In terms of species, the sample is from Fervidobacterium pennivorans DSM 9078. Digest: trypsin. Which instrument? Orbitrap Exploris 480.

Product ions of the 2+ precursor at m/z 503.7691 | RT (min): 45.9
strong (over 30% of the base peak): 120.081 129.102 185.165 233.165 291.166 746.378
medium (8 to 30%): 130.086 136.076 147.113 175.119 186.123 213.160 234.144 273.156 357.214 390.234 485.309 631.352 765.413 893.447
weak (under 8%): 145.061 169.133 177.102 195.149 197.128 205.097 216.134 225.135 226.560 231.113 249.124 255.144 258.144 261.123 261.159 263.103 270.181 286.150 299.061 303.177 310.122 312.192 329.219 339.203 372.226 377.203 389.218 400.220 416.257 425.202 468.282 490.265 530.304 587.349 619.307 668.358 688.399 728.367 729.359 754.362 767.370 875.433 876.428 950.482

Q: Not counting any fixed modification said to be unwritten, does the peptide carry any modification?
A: The answer is no.

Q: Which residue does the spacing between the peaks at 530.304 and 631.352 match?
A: Here the gap is 101.048, a match for threonine (T) with its residue mass of 101.048.

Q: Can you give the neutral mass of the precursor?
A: In daltons, 1005.524, from (m/z − 1.00728) × 2.

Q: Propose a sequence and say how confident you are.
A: LFDTNLQR
Confidence in the match: firm

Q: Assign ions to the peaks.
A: 120.081 imm(F), 746.378 y6, 233.165 a2, 893.447 y7, 631.352 y5, 175.119 y1, 530.304 y4, 261.159 b2, 728.367 y6-H2O, 729.359 y6-NH3, 303.177 y2, 286.150 y2-NH3, 416.257 y3, 876.428 y7-H2O iso1, 875.433 y7-H2O

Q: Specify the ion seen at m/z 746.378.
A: m/z 746.378 is assigned as y6, that is, the last 6 residues (DTNLQR), charge 1+.